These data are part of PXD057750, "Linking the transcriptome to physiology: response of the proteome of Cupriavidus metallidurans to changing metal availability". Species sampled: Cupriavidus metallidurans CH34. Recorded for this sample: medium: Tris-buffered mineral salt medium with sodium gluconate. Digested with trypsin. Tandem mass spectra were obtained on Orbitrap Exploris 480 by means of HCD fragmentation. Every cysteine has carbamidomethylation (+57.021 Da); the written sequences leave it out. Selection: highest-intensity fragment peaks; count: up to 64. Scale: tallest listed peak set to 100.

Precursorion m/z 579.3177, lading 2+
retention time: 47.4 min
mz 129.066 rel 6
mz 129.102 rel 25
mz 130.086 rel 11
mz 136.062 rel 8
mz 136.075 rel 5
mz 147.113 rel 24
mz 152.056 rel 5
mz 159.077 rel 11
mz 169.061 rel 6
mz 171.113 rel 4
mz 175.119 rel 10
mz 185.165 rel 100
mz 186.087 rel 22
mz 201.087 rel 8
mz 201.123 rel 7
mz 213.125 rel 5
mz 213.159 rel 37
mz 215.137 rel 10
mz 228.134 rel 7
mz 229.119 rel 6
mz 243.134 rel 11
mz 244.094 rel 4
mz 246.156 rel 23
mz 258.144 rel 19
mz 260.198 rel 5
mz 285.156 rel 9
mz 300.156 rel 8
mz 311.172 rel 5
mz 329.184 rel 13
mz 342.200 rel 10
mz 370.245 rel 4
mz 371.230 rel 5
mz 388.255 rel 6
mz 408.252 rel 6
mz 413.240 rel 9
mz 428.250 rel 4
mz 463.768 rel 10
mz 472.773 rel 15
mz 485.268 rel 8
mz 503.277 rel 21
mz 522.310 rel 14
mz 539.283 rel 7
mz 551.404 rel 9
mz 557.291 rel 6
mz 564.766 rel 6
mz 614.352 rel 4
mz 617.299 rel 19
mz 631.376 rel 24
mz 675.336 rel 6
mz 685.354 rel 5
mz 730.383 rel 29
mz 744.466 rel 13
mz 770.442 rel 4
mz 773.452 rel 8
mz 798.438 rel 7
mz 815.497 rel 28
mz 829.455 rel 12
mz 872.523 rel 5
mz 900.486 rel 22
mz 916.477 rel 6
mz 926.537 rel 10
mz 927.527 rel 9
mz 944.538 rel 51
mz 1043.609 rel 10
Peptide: TGVAVINAADAR [very high, 99%]
Calculated mass: 1156.6200 Da | Mass error: +0.7 ppm | Explained intensity: 21% | Protein match: Cyanophycin synthetase (cphA2, Q1LQI6) | Protein positions: 614-625 | Protein's organism: Cupriavidus metallidurans | Stretches of unproven order: T1-G2, N7-D10
Assignments: 159.08 [b2] | 175.12 [y1] | 228.13 [internal-GVA] | 246.16 [y2] | 258.14 [b3] | 311.17 [b4-H2O] | 329.18 [b4] | 428.25 [b5] | 617.30 [y6] | 730.38 [y7] | 829.46 [y8] | 900.49 [y9]